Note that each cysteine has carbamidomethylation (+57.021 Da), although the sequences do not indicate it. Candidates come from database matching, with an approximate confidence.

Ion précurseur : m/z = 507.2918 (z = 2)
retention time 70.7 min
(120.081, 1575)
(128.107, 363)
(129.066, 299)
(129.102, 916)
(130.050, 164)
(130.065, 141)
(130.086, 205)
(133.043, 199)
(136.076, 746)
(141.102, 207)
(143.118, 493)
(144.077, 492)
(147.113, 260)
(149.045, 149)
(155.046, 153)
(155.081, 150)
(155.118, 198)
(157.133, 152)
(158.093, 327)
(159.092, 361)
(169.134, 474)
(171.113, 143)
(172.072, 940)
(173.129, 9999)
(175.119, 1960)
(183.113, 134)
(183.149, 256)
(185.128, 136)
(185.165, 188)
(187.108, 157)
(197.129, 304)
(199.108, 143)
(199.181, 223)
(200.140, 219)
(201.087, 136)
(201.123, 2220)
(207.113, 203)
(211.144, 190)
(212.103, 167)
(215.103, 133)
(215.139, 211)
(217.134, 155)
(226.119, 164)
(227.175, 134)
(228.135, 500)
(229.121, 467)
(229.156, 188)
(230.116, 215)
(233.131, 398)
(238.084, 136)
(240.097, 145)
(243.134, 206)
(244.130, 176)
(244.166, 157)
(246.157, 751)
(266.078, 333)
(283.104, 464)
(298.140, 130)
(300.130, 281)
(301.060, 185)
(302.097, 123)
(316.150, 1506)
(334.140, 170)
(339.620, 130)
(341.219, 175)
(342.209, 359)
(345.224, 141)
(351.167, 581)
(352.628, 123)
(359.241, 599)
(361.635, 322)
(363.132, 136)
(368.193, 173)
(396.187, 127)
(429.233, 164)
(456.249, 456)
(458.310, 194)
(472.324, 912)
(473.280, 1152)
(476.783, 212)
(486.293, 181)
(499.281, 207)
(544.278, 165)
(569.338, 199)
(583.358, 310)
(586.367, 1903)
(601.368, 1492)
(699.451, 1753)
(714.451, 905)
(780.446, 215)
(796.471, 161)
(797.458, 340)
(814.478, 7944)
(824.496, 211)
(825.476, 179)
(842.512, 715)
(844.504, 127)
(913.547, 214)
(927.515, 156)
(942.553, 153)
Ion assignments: y1 +R (175.12); y2 +A (246.16); y3 +L (359.24); y4 +L (472.32); y5 +E (601.37); y6 +L (714.45); y7 +Q (842.51); b1 +(+43.01)-Q (172.07); b2 +Q (300.13); y1-NH3 (158.09); y5-H2O (583.36); y7-H2O (824.50); y7-NH3 (825.48); b2-NH3 (283.10); b3-NH3 (396.19); a1 (144.08)
Proposed peptide: (+43.01)-QQLELLAR (confidence 85%) / other (confidence 15%)
Modified residues: carbamylation on the N-terminus
Chemical formula: C43H76N14O14
Theoretical neutral mass: 1012.5665 Da
Bonds covered: 7 of 7
Neutral mass: 1012.569 Da

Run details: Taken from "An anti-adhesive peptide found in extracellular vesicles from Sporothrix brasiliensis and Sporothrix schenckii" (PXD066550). Species of origin: Sporothrix sp. EVs lyophilized, bead-lysed in 8 M urea, reduced (DTT), alkylated (iodoacetamide), trypsin-digested, stage-tip desalted; nanoLC C18 90-min gradient on Orbitrap Exploris 480, DDA with HCD. The digestion used trypsin. These are HCD spectra acquired on Orbitrap Exploris 480.